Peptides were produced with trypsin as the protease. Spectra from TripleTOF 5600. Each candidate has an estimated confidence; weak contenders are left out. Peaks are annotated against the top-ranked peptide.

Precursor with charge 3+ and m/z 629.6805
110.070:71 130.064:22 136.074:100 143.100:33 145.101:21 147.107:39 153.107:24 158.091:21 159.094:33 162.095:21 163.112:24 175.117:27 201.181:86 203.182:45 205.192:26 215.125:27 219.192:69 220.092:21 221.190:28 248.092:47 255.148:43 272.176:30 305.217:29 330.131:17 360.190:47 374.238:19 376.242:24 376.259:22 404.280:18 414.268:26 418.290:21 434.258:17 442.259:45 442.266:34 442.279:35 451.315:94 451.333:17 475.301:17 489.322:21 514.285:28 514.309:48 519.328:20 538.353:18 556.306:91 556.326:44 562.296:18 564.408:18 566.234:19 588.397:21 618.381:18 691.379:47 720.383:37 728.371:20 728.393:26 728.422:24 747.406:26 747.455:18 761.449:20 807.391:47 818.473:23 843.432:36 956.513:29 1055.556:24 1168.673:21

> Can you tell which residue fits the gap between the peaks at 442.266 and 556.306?
Between the peaks lies a gap of 114.040, matching asparagine (N), for which the residue mass is 114.043.

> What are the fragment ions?
175.12 y1, 272.18 y2, 728.39 y6, 843.43 y7, 956.51 y8, 1055.56 y9, 1168.67 y10, 442.27 b1, 556.31 b2, 360.19 b3++, 158.09 y1-NH3, 255.15 y2-NH3, 414.27 a1, 691.38 a3, 330.13 internal DVD, 110.07 imm H, 136.07 imm Y

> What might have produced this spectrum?
[iTRAQ8plex]-HNYLVLDVDEIPR [99%]